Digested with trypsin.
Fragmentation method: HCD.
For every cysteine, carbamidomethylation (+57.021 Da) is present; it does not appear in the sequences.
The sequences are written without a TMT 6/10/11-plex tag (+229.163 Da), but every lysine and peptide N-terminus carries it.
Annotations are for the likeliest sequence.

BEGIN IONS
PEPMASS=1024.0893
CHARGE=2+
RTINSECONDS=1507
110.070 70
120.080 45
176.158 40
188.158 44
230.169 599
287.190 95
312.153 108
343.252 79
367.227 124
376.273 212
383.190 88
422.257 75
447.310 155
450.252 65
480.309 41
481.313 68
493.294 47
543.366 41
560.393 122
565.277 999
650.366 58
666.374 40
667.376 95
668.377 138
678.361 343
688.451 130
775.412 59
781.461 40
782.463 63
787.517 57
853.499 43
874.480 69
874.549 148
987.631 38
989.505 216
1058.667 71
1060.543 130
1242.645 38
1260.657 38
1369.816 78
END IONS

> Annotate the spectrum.
y1 (376.273); y2 (447.310); y3 (560.393); y4 (688.451); y5 (787.517); y6 (874.549); y7 (987.631); y8 (1058.667); y11 (1369.816); b1 (287.190); b2 (450.252); b3 (565.277); b4 (678.361); b5 (775.412); b6 (874.480); b7 (989.505); b8 (1060.543); b10 (1260.657); y3-NH3 (543.366); b10-H2O (1242.645); a2 (422.257); a4 (650.366); int PVD (312.153); int PVDA (383.190); whole tag (230.169)

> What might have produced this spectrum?
GYDLPVDAISVQLAK, 0.99

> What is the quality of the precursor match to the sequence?
-6.2 ppm, based on a calculated m/z of 1024.0956.

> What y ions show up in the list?
y1, y2, y3, y4, y5, y6, y7, y8 and y11.

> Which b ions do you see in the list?
b1, b2, b3, b4, b5, b6, b7, b8 and b10.

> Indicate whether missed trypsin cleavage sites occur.
Zero missed sites.